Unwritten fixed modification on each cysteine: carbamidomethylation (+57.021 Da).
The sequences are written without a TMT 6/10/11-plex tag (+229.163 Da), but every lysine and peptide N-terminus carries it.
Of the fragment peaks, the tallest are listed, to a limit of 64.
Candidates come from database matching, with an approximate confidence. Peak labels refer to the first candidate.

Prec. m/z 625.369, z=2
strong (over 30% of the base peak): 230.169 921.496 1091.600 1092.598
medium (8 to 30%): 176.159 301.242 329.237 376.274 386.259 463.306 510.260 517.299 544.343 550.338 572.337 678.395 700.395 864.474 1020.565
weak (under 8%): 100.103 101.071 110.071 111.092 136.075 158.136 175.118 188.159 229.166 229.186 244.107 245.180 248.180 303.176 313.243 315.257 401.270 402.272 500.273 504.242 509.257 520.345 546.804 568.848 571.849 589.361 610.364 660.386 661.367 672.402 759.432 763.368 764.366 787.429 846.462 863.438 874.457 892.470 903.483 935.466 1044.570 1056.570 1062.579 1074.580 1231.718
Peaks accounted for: 101.071 = Q immonium; 230.169 = cleaved tag; 301.242 = a1; 329.237 = b1; 376.274 = y1; 386.259 = b2; 463.306 = y2; 544.343 = a3; 550.338 = y3; 572.337 = b3; 660.386 = y4-H2O; 661.367 = y4-NH3; 672.402 = a4; 678.395 = y4; 700.395 = b4; 759.432 = a5; 787.429 = b5; 846.462 = y5-H2O; 864.474 = y5; 874.457 = b6; 903.483 = y6-H2O; 921.496 = y6
Rank 1: VGWQSSK
ID confidence: very strong
Modifications: only the fixed ones
Chemical formula: C51[13C]8H94N12[15N]2O15
Intensity explained: 52%
Bond coverage: 6 of 6
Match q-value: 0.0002
Protein match: SKICH domain-containing protein (NEMVEDRAFT_v1g130653, A7ST29)
Location: 44-50
Measured neutral mass: 1248.723 Da

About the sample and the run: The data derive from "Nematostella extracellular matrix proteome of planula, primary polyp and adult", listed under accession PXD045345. The biological source of the sample is Nematostella vectensis. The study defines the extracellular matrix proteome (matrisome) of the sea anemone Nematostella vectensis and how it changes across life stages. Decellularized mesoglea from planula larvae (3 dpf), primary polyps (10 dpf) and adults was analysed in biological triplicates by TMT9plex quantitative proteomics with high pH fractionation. The proteins underwent trypsin digestion. Recorded on Q Exactive.